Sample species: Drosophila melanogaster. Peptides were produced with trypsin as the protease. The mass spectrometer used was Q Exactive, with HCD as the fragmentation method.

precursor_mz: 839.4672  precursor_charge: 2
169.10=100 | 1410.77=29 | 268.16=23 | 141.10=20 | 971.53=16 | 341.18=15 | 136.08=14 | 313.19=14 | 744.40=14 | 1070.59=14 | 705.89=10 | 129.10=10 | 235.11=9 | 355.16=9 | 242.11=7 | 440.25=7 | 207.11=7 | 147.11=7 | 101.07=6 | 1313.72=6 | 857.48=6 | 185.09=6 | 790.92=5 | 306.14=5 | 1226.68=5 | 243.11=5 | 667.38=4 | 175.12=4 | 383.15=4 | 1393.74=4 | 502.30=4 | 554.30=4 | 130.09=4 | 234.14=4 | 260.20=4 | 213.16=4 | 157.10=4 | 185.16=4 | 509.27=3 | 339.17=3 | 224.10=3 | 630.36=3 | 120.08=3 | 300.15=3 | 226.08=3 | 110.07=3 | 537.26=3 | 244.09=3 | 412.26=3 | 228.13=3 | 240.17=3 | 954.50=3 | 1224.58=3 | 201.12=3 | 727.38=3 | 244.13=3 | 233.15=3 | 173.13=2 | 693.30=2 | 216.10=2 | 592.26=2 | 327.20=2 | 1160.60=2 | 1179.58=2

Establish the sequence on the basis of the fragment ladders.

A precursor at m/z 839.4672 with charge 2+ means a neutral mass of 1676.920 Da.

y ladder from the C-terminus, baseline water + proton = 19.018:
y1 147.11: +128.09 = K
y2 260.20: +113.09 = L/I
y4 502.30: +242.10 = a gap (could be N + Q, in either order)
y5 630.36: +128.06 = Q
y6 744.40: +114.04 = N
y7 857.48: +113.08 = L/I
y8 971.53: +114.05 = N
y9 1070.59: +99.06 = V
y ion 1226.68: +156.09 = a gap (could be R, or G + V, in either order)
y ion 1313.72: +87.04 = S
y ion 1410.77: +97.05 = P
Final y -> MH+: 267.16 = a gap, not read here

b ladder as read from the N-terminus, with a proton (1.007) as the base:
b2 169.10: +168.09 = a gap (could be A + P, in either order)
b3 268.16: +99.06 = V
b ion 509.27: +241.11 = a gap, not read here

Given the precursor mass, the b ion at 509.27 and the y ion at 1226.68 break bonds that are 57.02 apart: G
Given the precursor mass, the b ion at 509.27 and the y ion at 1070.59 break bonds that are 99.07 apart: V

These singly charged ions give only part of the sequence: <168.09>VPSGVVNLNQ<242.10>LK. Mass does not tell L from I, so L stands for either.

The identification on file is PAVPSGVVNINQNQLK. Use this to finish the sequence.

Gap 168.09 -> PA (168.090)
Gap 242.10 -> NQ (242.102)
Total: 1676.921 Da calculated, 1676.920 Da from the precursor.

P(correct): 99%
Peak identities: b2 at 169.10, y13 at 1410.77, b3 at 268.16, a2 at 141.10, y8 at 971.53, int(VPSG) at 341.18, int(VVN) at 313.19, y6 at 744.40, y9 at 1070.59, y13(2+) at 705.89, y1-18 at 129.10, int(PSG) at 242.11, int(PSGVV) at 440.25, y1 at 147.11, immonium Q at 101.07, y12 at 1313.72, y7 at 857.48, int(PS) at 185.09, y11 at 1226.68, int(NQ) at 243.11, y13-17 at 1393.74, y4 at 502.30, int(PSGVVN) at 554.30, y1-17 at 130.09, y2 at 260.20, int(GV) at 157.10, b6 at 509.27, int(PSG-18) at 224.10, y5 at 630.36, int(NI) at 228.13, a3 at 240.17, y8-17 at 954.50, y6-17 at 727.38, int(SGV) at 244.13, int(VNI) at 327.20